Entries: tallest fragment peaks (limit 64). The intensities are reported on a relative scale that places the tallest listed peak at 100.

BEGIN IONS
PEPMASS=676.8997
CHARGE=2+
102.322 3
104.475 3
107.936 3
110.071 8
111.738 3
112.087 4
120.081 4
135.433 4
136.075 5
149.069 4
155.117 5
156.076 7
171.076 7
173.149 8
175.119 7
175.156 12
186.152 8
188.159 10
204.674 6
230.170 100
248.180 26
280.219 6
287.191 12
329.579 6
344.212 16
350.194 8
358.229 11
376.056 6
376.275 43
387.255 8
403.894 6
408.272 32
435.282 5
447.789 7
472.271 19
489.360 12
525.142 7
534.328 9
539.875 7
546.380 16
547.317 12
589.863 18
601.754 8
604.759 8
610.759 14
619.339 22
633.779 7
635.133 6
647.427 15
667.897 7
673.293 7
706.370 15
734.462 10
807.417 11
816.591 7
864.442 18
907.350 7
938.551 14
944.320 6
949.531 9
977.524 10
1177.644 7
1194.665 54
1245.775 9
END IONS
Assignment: [TMT6plex]-GGAGFSTGLK[TMT6plex]
Match probability: 99%
Monoisotopic mass: 1351.7865 Da | Explained intensity: 47% | Bonds covered: 9 of 9 | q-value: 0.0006 | Observed mass: 1351.785 Da
Fragment annotation:
imm. F	120.081
intact tag	230.170
b_1	287.191
b_2	344.212
y_1	376.275
a_3	387.255
b_4	472.271
y_2	489.360
y_3	546.380
b_5	619.339
y_4	647.427
parent-H2O^2	667.897
b_6	706.370
y_5	734.462
b_7	807.417
b_8	864.442
y_7	938.551
a_9	949.531
b_9	977.524

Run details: Proteins were digested with trypsin. The instrument in this experiment was Orbitrap Fusion Lumos.